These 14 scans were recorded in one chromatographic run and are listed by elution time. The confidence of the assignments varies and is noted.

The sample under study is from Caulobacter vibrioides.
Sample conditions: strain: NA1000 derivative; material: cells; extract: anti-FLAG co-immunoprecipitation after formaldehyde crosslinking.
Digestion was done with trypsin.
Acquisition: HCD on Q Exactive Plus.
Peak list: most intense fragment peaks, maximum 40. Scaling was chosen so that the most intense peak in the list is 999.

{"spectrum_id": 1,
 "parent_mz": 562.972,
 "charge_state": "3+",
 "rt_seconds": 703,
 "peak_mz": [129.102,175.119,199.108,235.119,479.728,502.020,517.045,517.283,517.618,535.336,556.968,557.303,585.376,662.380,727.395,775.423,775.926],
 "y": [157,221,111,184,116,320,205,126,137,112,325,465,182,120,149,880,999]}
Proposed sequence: HPEKQNRPDTPVLR (0.90)
Intensity explained: 78%
Bonds covered: 5 of 13
Protein's organism: Caulobacter vibrioides
Marked peaks:
ion	m/z
y1 +R	175.119
y5	585.376
y11^2	662.380
y13^2 +PE	775.423
y13^3	517.283
b2 +HP	235.119
parent-18^3	556.968
parent-17^3	557.303
int TP	199.108
y13^3 isotope	517.618
y13^2 isotope	775.926

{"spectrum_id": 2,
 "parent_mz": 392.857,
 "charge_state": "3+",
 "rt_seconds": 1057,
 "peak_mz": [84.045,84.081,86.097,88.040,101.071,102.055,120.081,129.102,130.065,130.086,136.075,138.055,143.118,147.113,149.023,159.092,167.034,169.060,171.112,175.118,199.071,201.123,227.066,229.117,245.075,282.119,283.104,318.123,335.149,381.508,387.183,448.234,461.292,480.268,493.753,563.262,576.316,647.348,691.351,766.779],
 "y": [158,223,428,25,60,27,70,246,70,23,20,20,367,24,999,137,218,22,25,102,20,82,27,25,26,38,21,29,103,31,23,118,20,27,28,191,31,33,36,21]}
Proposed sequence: QGNWKDLC[Carbamidomethyl]R (0.99)
Intensity explained: 41%
Bonds covered: 5 of 8
Protein's organism: Caulobacter vibrioides
Marked peaks:
ion	m/z
y1 +R	175.118
y2 +C[Carbamidomethyl]	335.149
y3 +L	448.234
y4 +D	563.262
y5 +K	691.351
y2-17	318.123
b2-17	169.060
b3-18	282.119
b3-17	283.104
a1	101.071
parent-17^3	387.183
Q-17 immonium	84.045
K-17 immonium	84.081
L/I immonium	86.097
D immonium	88.040
W immonium	159.092

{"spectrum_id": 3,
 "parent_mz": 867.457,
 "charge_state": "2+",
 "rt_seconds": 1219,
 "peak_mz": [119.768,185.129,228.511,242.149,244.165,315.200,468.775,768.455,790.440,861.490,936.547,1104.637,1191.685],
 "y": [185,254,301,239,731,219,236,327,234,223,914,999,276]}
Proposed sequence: LAGEGDSPAPAPKVEAPK (0.90)
Intensity explained: 82%
Bonds covered: 8 of 17
Protein's organism: Caulobacter vibrioides
Marked peaks:
ion	m/z
y2 +PK	244.165
y3 +A	315.200
y7	768.455
y9 +PA	936.547
y9^2	468.775
y11 +PA	1104.637
y12 +S	1191.685
b2 +LA	185.129
b3 +G	242.149

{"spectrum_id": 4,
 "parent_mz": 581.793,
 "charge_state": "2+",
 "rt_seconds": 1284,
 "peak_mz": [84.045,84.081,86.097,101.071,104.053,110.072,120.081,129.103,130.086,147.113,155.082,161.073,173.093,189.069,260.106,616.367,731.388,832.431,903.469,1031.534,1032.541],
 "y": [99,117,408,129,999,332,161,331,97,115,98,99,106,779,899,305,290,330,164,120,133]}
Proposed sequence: MGAATDGAEIVK (0.99)
Intensity explained: 90%
Bonds covered: 7 of 11
Protein's organism: Caulobacter vibrioides
Marked peaks:
ion	m/z
y1 +K	147.113
y6	616.367
y7 +D	731.388
y8 +T	832.431
y9 +A	903.469
y11 +GA	1031.534
b2 +MG	189.069
b3 +A	260.106
y1-18	129.103
y1-17	130.086
a2	161.073
int AT-18	155.082
int AT	173.093
E-18 immonium	84.045
K-17 immonium	84.081
L/I immonium	86.097
M immonium	104.053
y11 isotope	1032.541

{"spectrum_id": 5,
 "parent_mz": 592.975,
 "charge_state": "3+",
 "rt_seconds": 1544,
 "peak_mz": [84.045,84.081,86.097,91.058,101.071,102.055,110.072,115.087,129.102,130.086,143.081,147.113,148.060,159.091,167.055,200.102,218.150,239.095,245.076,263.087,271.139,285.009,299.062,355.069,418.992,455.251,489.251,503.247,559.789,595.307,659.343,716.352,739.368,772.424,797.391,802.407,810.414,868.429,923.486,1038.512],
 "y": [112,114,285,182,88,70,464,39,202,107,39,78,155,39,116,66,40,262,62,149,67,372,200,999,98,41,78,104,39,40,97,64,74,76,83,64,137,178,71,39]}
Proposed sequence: RPDLWEAHLANQQAK (0.99)
Intensity explained: 42%
Bonds covered: 8 of 14
Protein's organism: Caulobacter vibrioides
Marked peaks:
ion	m/z
y1 +K	147.113
y2 +A	218.150
y6	659.343
y7 +L	772.424
y8^2 +H	455.251
b6	797.391
b7 +A	868.429
b8^2 +H	503.247
b9^2 +L	559.789
b10^2 +A	595.307
b12^2 +NQ	716.352
y1-18	129.102
y1-17	130.086
E-18 immonium	84.045
K-17 immonium	84.081
L/I immonium	86.097
Q immonium	101.071
E immonium	102.055
H immonium	110.072
W immonium	159.091

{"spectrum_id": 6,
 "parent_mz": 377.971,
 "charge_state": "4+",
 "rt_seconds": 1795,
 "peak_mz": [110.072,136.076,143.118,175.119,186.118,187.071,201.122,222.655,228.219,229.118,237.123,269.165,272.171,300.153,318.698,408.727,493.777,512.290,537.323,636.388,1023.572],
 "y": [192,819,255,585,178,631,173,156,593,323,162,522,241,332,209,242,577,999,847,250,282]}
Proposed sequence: LDAVPTYLVHKPR (0.99)
Intensity explained: 60%
Bonds covered: 6 of 12
Protein's organism: Caulobacter vibrioides
Marked peaks:
ion	m/z
y1 +R	175.119
y2 +P	272.171
y4 +HK	537.323
y4^2	269.165
y5 +V	636.388
y5^2	318.698
b2 +LD	229.118
b3 +A	300.153
a2	201.122
int DA	187.071
H immonium	110.072
Y immonium	136.076

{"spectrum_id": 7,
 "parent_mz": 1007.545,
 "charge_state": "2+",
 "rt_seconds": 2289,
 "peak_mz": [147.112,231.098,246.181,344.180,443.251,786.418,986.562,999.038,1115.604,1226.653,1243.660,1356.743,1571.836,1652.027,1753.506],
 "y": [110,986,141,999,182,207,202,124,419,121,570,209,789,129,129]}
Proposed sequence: TELVSQLQEGEIREGVVK (0.99)
Intensity explained: 93%
Bonds covered: 9 of 17
Protein's organism: Caulobacter vibrioides
Marked peaks:
ion	m/z
y1 +K	147.112
y2 +V	246.181
y9	986.562
y10 +E	1115.604
y11 +Q	1243.660
y12 +L	1356.743
y14 +SQ	1571.836
y14^2	786.418
b2 +TE	231.098
b3 +L	344.180
b4 +V	443.251
parent-17^2	999.038

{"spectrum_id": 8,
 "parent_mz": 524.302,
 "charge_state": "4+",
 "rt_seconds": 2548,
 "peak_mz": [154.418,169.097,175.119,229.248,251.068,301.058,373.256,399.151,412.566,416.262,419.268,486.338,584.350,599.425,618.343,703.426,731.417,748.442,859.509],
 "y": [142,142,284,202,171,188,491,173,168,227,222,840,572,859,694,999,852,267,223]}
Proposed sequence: RLSIGGFKPADDTHLLVVR (0.90)
Intensity explained: 84%
Bonds covered: 8 of 18
Protein's organism: Caulobacter vibrioides
Marked peaks:
ion	m/z
y1 +R	175.119
y3 +VV	373.256
y4 +L	486.338
y5 +L	599.425
y7^2 +TH	419.268
y11^2	618.343
y11^3	412.566
b6	584.350
b7 +F	731.417
b8 +K	859.509
a7	703.426
int PA	169.097
int PADD	399.151

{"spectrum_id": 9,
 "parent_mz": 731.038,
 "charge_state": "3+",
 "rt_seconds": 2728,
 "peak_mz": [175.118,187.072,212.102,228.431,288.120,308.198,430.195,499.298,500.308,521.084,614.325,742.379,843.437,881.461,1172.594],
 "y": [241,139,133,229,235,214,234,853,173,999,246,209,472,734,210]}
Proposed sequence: TDAAAPPLPNASELTQDGPAVR (0.90)
Intensity explained: 74%
Bonds covered: 8 of 21
Protein's organism: Caulobacter vibrioides
Marked peaks:
ion	m/z
y1 +R	175.118
y5	499.298
y6 +D	614.325
y7 +Q	742.379
y8 +T	843.437
y11 +SEL	1172.594
y17^2	881.461
b3 +TDA	288.120
b5 +AA	430.195
int DA	187.072
int PN	212.102
int PPL	308.198

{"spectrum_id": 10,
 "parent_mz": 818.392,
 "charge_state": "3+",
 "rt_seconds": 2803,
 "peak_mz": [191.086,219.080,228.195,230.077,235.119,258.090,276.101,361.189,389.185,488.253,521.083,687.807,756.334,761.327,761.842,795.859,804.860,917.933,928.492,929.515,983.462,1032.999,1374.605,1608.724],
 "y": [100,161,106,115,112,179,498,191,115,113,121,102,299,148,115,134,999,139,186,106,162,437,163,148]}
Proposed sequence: MSGLVMLLPHGYEGQGPEHSSAR (0.90)
Intensity explained: 79%
Bonds covered: 7 of 22
Protein's organism: Caulobacter vibrioides
Marked peaks:
ion	m/z
y13	1374.605
y13^2	687.807
y14^2 +H	756.334
y15 +P	1608.724
y15^2	804.860
y18^2 +MLL	983.462
y19^2 +V	1032.999
b2 +MS	219.080
b3 +G	276.101
b4 +L	389.185
b5 +V	488.253
y15-18^2	795.859
b3-18	258.090
a2	191.086
a4	361.189
int PH	235.119

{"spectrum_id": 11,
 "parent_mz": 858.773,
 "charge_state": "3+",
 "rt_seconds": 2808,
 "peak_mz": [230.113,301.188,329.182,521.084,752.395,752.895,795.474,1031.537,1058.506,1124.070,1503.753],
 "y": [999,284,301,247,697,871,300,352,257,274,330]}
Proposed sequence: TAGVINTDALDPTGPAKDFTISGNAK (0.60)
Marked peaks:
ion	m/z
y15	1503.753
y15^2	752.395
b3 +TAG	230.113
b4 +V	329.182
y21-17^2	1058.506
a4	301.188
y15^2 isotope	752.895

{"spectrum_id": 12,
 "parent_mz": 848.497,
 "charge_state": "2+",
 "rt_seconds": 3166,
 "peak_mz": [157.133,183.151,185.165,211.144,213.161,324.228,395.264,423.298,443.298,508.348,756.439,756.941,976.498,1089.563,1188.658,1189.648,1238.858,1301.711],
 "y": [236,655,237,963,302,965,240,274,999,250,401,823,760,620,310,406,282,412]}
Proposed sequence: AIPILVLTTESDPAKK (0.90)
Intensity explained: 83%
Bonds covered: 6 of 15
Protein's organism: Caulobacter vibrioides
Marked peaks:
ion	m/z
y4	443.298
y9	976.498
y10 +L	1089.563
y11 +V	1188.658
y12 +L	1301.711
y14^2 +PI	756.439
b4	395.264
b5 +L	508.348
a2	157.133
int IP-28	183.151
int LV-28	185.165
int IP	211.144
int LV	213.161
int IPI	324.228
int PILV	423.298

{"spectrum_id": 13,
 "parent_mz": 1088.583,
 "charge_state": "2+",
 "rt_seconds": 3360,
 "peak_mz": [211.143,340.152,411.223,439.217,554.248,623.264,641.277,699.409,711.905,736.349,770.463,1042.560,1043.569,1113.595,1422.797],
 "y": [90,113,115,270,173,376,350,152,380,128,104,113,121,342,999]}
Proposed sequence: [Gln->pyro-Glu]-QVEVDSLPIVAGQSAPDIAKR (0.90)
Intensity explained: 100%
Bonds covered: 9 of 20
Protein's organism: Caulobacter vibrioides
Marked peaks:
ion	m/z
y6	699.409
y7 +A	770.463
y10 +GQS	1042.560
y11 +A	1113.595
y14 +PIV	1422.797
y14^2	711.905
b3 +[Gln->pyro-Glu]-QVE	340.152
b4 +V	439.217
b5 +D	554.248
b6 +S	641.277
b6-18	623.264
b7-18	736.349
a4	411.223
int LP	211.143
y10 isotope	1043.569

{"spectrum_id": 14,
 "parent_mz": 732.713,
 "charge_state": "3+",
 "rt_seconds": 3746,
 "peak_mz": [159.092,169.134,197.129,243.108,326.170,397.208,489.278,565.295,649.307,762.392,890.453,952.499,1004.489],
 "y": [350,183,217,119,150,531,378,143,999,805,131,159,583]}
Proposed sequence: AGIPVEAPAWSLNQLC[Carbamidomethyl]GSGLR (0.90)
Intensity explained: 97%
Bonds covered: 5 of 20
Protein's organism: Caulobacter vibrioides
Marked peaks:
ion	m/z
y5	489.278
y6 +C[Carbamidomethyl]	649.307
y7 +L	762.392
y8 +Q	890.453
y9 +N	1004.489
int PV-28	169.134
int PV	197.129
int NQ	243.108
int PVE	326.170
int PVEA	397.208
int PVEAPA	565.295
W immonium	159.092